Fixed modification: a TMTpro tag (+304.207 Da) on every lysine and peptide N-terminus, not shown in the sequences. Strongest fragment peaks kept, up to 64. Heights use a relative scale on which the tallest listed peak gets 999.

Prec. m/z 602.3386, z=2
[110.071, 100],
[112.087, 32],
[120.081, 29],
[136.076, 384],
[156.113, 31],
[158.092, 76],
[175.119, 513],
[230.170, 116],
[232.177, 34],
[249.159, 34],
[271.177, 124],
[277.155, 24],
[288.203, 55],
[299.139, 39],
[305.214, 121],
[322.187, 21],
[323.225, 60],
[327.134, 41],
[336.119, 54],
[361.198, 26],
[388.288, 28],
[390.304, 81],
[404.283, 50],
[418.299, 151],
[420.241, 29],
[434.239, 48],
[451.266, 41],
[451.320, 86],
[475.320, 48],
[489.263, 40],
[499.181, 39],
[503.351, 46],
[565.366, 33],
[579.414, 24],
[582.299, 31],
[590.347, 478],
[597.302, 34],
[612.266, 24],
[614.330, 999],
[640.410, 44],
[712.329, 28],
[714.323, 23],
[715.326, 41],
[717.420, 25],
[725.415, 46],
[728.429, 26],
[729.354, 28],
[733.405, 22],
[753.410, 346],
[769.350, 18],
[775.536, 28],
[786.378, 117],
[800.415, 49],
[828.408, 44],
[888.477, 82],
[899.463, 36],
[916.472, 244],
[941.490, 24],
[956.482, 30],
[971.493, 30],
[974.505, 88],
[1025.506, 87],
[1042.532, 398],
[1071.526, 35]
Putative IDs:
1) IGDYYLR, probability 99%
Modified residues: only the fixed ones | Molecular formula: C50[13C]7H87N11[15N]2O15 | Explained intensity: 70% | Cleavages seen: 6 of 6 | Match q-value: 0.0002 | Source protein: DnaJ heat shock protein family (Hsp40) member C13 (Dnajc13, D4AFX7) | Protein's organism: Mus musculus | Neutral mass: 1202.663 Da
Peak identities:
[110.071, 100] = n/a,
[112.087, 32] = Imm-R-NH3,
[120.081, 29] = n/a,
[136.076, 384] = Imm-Y,
[156.113, 31] = n/a,
[158.092, 76] = y1-NH3,
[175.119, 513] = y1,
[230.170, 116] = n/a,
[232.177, 34] = n/a,
[249.159, 34] = int YL-CO,
[271.177, 124] = y2-NH3,
[277.155, 24] = int YL,
[288.203, 55] = y2,
[299.139, 39] = int YY-CO,
[305.214, 121] = tag ion,
[322.187, 21] = n/a,
[323.225, 60] = n/a,
[327.134, 41] = int YY,
[336.119, 54] = int GDY,
[361.198, 26] = n/a,
[388.288, 28] = n/a,
[390.304, 81] = a1,
[404.283, 50] = n/a,
[418.299, 151] = b1,
[420.241, 29] = n/a,
[434.239, 48] = y3-NH3,
[451.266, 41] = y3,
[451.320, 86] = n/a,
[475.320, 48] = b2,
[489.263, 40] = n/a,
[499.181, 39] = int GDYY,
[503.351, 46] = n/a,
[565.366, 33] = n/a,
[579.414, 24] = n/a,
[582.299, 31] = n/a,
[590.347, 478] = b3,
[597.302, 34] = y4-NH3,
[612.266, 24] = n/a,
[614.330, 999] = y4,
[640.410, 44] = n/a,
[712.329, 28] = y5-NH3,
[714.323, 23] = n/a,
[715.326, 41] = n/a,
[717.420, 25] = n/a,
[725.415, 46] = a4,
[728.429, 26] = n/a,
[729.354, 28] = y5,
[733.405, 22] = n/a,
[753.410, 346] = b4,
[769.350, 18] = y6-NH3,
[775.536, 28] = n/a,
[786.378, 117] = y6,
[800.415, 49] = n/a,
[828.408, 44] = n/a,
[888.477, 82] = a5,
[899.463, 36] = n/a,
[916.472, 244] = b5,
[941.490, 24] = n/a,
[956.482, 30] = n/a,
[971.493, 30] = n/a,
[974.505, 88] = n/a,
[1025.506, 87] = n/a,
[1042.532, 398] = n/a,
[1071.526, 35] = n/a

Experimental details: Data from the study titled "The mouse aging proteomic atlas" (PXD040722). This sample is of Mus musculus origin. The sample: strain: C57BL/6J; genotype: wild type; mixed in run: ages 6, 15, 24 and 30 months. Enzyme: trypsin. The mass spectrometer used for acquisition was Orbitrap Fusion Lumos.